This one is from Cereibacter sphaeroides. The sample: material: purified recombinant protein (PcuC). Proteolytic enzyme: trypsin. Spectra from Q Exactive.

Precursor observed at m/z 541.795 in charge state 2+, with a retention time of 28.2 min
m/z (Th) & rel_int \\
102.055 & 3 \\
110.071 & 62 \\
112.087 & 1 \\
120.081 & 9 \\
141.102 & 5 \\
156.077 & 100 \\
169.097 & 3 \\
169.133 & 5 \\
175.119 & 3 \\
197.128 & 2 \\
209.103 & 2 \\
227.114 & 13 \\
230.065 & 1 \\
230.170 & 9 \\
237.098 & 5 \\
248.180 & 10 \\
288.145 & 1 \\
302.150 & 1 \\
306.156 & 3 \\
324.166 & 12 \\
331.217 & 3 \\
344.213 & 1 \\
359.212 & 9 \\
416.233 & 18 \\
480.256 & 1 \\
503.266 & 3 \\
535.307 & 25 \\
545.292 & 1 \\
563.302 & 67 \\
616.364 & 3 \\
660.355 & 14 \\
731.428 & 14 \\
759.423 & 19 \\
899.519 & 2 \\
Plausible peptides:
* [TMT6plex]-EGFPVPAH: 99%
Modifications: a TMT 6/10/11-plex tag on the N-terminus; Theoretical neutral mass: 1081.5759 Da; Intensity explained: 93%; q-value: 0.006; Species: Cereibacter sphaeroides; Neutral mass: 1081.575 Da; Residues the ladder does not order: none
Marked peaks: imm E = 102.055, imm H = 110.071, imm F = 120.081, int(PA-CO) = 141.102, y1 = 156.077, int(PA) = 169.097, int(PV-CO) = 169.133, int(PV) = 197.128, y2-H2O = 209.103, y2 = 227.114, cleaved tag = 230.170, int(GFP) = 302.150, y3-H2O = 306.156, y3 = 324.166, a1 = 331.217, b1 = 359.212, b2 = 416.233, a3 = 535.307, b3-H2O = 545.292, b3 = 563.302, b4 = 660.355, a5 = 731.428, b5 = 759.423